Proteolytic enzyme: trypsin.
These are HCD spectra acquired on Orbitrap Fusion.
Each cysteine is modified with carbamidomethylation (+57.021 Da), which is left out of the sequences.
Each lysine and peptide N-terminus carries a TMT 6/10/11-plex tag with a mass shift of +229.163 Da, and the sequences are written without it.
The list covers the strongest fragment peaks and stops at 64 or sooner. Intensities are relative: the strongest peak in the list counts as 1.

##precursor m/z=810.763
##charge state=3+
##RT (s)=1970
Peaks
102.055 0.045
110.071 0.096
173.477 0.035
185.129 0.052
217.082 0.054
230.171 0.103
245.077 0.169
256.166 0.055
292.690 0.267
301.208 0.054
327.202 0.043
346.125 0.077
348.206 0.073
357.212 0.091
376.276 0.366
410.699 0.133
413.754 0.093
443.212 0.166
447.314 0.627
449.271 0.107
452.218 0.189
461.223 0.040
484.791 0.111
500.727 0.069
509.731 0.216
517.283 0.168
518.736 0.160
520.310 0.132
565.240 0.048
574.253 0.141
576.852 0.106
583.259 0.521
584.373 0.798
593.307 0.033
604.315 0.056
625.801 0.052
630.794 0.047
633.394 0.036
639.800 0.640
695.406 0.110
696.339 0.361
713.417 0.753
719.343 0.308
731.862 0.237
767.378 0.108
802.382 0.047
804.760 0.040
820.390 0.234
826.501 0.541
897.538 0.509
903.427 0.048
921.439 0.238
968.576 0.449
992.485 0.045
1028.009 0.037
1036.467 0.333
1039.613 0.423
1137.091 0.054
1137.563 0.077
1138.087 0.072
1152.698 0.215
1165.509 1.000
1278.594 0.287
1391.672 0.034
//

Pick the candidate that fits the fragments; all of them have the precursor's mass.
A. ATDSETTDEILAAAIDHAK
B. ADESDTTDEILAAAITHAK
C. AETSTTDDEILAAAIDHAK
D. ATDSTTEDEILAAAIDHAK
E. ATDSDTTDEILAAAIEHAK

The peptide is ATDSDTTDEILAAAIEHAK (E).

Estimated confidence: very strong
Labelled peaks: b9 at 1165.509, y3 at 584.373, y4 at 713.417, y2 at 447.314, y5 at 826.501, y6 at 897.538, y7 at 968.576, y8 at 1039.613, y1 at 376.276, b8 at 1036.467, b5 at 719.343, b10 at 1278.594, y3 2+ at 292.690, b7 at 921.439, b6 at 820.390, y9 at 1152.698, DE internal at 245.077, b3 at 517.283, y8 2+ at 520.310, y7 2+ at 484.791, y4-H2O at 695.406, y6 2+ at 449.271, y9 2+ at 576.852, tag ion at 230.171, imm. H at 110.071, y5 2+ at 413.754, y4 2+ at 357.212, TDE internal at 346.125, y4-H2O 2+ at 348.206, b4 at 604.315, LAA internal at 256.166, b1 at 301.208, TD internal at 217.082, LA internal at 185.129, b7-H2O at 903.427, b6-H2O at 802.382, b17 2+ at 992.485, imm. E at 102.055, LAAA internal at 327.202, precursor-H2O 3+ at 804.760, b18 2+ at 1028.009, y10 2+ at 633.394, b11 at 1391.672